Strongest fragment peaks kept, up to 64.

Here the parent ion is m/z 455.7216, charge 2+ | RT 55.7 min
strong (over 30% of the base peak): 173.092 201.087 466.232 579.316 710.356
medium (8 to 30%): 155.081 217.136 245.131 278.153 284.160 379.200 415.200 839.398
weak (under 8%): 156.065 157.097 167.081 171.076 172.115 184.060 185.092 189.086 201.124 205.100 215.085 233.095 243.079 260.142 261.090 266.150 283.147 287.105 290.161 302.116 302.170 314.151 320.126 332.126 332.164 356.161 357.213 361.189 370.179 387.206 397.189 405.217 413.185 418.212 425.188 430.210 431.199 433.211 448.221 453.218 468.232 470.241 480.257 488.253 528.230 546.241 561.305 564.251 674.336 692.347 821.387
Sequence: AEMLSTMK
How sure: 0.99
Elemental formula: C37H67N9O13S2
Monoisotopic mass: 909.4300 Da
Error: -1.5 ppm
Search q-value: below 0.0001
Protein match: Glutamine synthetase (glnA, Q5LR37)
Position in protein: 194-201
Taxon: Ruegeria pomeroyi
Observed mass: 909.429 Da
Stretches of unproven order: M7-K8
Peak assignments:
171.076 ST-H2O internal
173.092 a2
189.086 ST internal
201.087 b2
201.124 LS internal
205.100 TM-CO internal
215.085 TM-H2O internal
217.136 ML-CO internal
233.095 TM internal
243.079 EM-H2O internal
245.131 ML internal
260.142 y2-H2O
261.090 EM internal
278.153 y2
284.160 LST-H2O internal
290.161 y5²⁺
302.116 STM-H2O internal
302.170 LST internal
314.151 MLS-H2O internal
320.126 STM internal
332.126 b3
332.164 MLS internal
361.189 y3-H2O
379.200 y3
433.211 MLST internal
448.221 y4-H2O
466.232 y4
561.305 y5-H2O
579.316 y5
692.347 y6-H2O
710.356 y6
821.387 y7-H2O
839.398 y7

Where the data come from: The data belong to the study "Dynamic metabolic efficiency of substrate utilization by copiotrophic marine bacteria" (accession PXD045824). The study covers Alteromonas macleodii and Ruegeria pomeroyi DSS-3. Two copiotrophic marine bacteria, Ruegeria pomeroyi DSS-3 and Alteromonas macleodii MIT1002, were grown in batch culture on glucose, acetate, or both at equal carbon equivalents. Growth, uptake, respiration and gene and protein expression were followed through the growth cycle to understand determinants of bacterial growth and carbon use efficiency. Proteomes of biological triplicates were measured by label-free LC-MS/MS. Experimental condition: strain: DSS-3; material: cells; medium: acetate. The peptides come from proteins digested with trypsin. MS instrument: Orbitrap Fusion.